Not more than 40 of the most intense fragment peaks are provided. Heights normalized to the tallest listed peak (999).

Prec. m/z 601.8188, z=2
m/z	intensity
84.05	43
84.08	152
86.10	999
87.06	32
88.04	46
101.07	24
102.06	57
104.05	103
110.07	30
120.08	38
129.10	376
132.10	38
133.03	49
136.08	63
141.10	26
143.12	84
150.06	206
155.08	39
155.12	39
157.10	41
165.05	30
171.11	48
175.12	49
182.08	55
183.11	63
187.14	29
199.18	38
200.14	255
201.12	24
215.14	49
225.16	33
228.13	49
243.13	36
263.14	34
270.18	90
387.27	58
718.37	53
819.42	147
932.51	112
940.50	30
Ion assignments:
- 84.05: imm E-H2O
- 84.08: imm K-NH3
- 86.10: imm L/I
- 102.06: imm E
- 104.05: imm M
- 143.12: GL-CO internal
- 150.06: y1
- 155.08: GP internal
- 171.11: GL internal
- 183.11: b2-NH3
- 200.14: b2
- 215.14: LE-CO internal
- 243.13: LE internal
- 263.14: y2
- 940.50: b10
Best candidate: AKVLEGPGMGLM (35%)
Measured neutral mass: 1201.623 Da

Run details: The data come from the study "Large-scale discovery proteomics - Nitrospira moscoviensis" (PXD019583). Sample from Nitrospira moscoviensis. Experimental condition: strain: M-1; genome: NZ_CP011801.1; material: cells; medium: NOB mineral salts medium with nitrite; setting: membrane bioreactor, steady state; extract: membrane protein fraction (DDM solubilised). The digestion used chymotrypsin. Instrument for these spectra: Q Exactive.